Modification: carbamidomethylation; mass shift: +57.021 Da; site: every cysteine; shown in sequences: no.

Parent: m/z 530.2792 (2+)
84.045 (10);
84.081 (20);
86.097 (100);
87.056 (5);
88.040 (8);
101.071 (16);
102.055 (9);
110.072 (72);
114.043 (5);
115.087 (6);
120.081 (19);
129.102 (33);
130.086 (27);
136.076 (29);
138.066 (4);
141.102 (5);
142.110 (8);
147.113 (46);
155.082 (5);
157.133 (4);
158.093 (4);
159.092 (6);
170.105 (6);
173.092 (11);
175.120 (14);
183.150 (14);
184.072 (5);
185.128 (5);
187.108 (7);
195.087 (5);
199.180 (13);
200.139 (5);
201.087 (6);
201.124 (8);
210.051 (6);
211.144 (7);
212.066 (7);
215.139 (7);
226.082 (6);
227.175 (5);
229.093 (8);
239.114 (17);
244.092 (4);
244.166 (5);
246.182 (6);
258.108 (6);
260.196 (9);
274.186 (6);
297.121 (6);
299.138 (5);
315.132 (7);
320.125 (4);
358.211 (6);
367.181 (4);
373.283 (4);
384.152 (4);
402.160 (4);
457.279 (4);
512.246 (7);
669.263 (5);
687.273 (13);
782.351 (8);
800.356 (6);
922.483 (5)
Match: HTEFGDLLK (almost certain)
PTMs: none
Formula: C48H74N12O15
Explained intensity: 59%
Measured neutral mass: 1058.544 Da
Peak identities: 147.11 y1 +K, 260.20 y2 +L, 373.28 y3 +L, 922.48 y8, 239.11 b2 +HT, 687.27 b6, 800.36 b7 +L, 129.10 y1-H2O, 130.09 y1-NH3, 669.26 b6-H2O, 782.35 b7-H2O, 199.18 LL-CO internal, 227.18 LL internal, 320.13 FGD internal, 84.05 immonium E-H2O, 84.08 immonium K-NH3, 86.10 immonium L/I, 88.04 immonium D, 102.06 immonium E, 110.07 immonium H, 120.08 immonium F

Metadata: Species in the dataset: Caenorhabditis elegans and Homo sapiens. Protein cleavage by trypsin. Instrument: Q Exactive HF; fragmentation: HCD.